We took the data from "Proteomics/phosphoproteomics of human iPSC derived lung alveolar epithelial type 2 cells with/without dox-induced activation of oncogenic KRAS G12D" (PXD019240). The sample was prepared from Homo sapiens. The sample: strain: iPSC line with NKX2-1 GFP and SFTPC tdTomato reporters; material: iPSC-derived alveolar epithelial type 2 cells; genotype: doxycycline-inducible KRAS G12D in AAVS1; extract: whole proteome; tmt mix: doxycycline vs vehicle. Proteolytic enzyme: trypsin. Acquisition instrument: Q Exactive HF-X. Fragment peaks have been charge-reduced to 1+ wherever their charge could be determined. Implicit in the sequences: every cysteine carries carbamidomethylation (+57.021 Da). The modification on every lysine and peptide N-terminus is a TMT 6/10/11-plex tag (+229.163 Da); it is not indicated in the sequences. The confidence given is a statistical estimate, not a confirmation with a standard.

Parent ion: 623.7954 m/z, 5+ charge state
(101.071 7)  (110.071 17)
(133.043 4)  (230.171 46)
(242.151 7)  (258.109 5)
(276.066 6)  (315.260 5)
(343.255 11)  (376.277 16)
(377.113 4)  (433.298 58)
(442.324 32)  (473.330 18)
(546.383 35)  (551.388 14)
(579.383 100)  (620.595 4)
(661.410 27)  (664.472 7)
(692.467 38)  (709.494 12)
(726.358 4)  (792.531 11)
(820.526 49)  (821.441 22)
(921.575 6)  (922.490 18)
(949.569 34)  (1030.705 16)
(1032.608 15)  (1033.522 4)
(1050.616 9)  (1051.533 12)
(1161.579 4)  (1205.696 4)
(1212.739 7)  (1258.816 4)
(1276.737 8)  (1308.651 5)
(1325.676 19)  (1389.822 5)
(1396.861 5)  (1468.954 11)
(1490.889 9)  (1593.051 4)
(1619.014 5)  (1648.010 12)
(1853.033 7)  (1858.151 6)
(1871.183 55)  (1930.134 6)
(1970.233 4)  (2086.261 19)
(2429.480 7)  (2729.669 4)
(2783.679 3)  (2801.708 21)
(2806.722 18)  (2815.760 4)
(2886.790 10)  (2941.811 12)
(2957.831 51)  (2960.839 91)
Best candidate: AEITSSNKKPILDVTKPK (probable)
Formula: C127[13C]20H253N28[15N]5O38
Monoisotopic mass: 3113.9402 Da
Precursor mass error: +0.1 ppm
Protein: Leucine zipper transcription factor-like protein 1 (LZTFL1, Q9NQ48)
Protein positions: 120-137
Species: Homo sapiens
Matched peaks:
mz,ion
230.171,whole tag
376.277,y1
473.330,y2
1030.705,y5
1258.816,y7
1468.954,y9
1970.233,b12